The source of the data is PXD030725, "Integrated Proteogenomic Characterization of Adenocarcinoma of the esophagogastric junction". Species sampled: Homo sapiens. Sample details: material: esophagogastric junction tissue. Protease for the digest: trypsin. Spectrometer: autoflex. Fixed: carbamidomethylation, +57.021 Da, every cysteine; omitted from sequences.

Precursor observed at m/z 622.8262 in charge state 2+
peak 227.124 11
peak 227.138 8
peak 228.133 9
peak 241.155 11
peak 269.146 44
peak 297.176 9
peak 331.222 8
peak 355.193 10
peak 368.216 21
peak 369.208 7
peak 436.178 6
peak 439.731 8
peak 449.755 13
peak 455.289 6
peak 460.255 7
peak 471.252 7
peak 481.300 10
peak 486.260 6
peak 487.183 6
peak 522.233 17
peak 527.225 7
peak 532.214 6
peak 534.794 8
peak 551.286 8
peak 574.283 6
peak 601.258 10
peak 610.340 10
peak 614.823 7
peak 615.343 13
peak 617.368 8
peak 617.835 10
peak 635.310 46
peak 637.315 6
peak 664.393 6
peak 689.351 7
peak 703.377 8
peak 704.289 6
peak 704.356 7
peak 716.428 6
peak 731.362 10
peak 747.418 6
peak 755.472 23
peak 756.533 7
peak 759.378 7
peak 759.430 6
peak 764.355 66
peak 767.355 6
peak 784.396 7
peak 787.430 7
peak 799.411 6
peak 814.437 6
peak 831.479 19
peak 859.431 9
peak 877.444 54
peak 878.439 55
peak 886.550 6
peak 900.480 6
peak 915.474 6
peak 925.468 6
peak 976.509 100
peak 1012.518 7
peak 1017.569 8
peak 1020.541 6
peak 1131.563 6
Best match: (+26)-IEVIEIMTDR
Estimated confidence: 0.70
Precursor neutral mass: 1243.638 Da
Labelled peaks:
m/z 241.155: a2
m/z 269.146: b2
m/z 368.216: b3
m/z 481.300: b4
m/z 522.233: y4
m/z 610.340: b5
m/z 635.310: y5
m/z 764.355: y6
m/z 859.431: y7-H2O
m/z 877.444: y7
m/z 976.509: y8